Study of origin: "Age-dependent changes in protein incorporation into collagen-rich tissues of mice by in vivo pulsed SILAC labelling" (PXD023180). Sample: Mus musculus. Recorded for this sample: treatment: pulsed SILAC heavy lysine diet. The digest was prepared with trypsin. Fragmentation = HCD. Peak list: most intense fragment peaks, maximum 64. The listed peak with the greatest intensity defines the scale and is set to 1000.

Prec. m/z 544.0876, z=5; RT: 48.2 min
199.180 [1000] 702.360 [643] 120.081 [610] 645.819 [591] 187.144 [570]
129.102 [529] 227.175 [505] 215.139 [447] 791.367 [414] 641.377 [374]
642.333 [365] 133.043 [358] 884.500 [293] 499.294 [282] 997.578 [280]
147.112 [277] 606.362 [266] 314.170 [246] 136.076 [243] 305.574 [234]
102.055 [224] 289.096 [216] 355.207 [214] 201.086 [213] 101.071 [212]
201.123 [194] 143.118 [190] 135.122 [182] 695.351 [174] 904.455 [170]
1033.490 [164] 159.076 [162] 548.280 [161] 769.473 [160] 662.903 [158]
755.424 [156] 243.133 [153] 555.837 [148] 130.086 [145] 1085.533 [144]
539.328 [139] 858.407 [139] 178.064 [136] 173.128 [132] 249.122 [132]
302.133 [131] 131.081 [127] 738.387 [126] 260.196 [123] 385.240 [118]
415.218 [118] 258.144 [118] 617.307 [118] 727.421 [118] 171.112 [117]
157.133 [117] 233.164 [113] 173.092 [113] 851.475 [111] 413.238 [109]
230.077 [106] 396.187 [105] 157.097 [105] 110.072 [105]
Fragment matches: y1 +K (147.112), y2 +I (260.196), y5 +PHF (641.377), y6 +K (769.473), y6^2 (385.240), y7 +D (884.500), y8 +I (997.578), y8^2 (499.294), y9^2 +I (555.837), y10^2 +T (606.362), y11^2 +L (662.903), y12^2 +E (727.421), b2 +AS (159.076), b5 +NKF (548.280), b8 +GAD (791.367), b8^2 (396.187), b9 +I (904.455), y1-H2O (129.102), y1-NH3 (130.086), a2 (131.081), internal AEL (314.170), internal AELT (415.218), immonium Q (101.071), immonium E (102.055), immonium H (110.072), immonium F (120.081), immonium C(cam) (133.043)
Interpretation: ASNKFGADIC[+57.0215]QAELTIIDKPHFIK - near certain
PTMs: carbamidomethylation on C10; Molecular formula: C122H194N32O36S; Calculated mass: 2715.4054 Da; Intensity explained: 42%; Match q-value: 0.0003; From protein: Titin (Ttn, A2ASS6); Protein positions: 4513-4536; Precursor neutral mass: 2715.402 Da; Residues the ladder does not order: A1-S2, N3-F5, G6-D8, C10-A12, P20-F22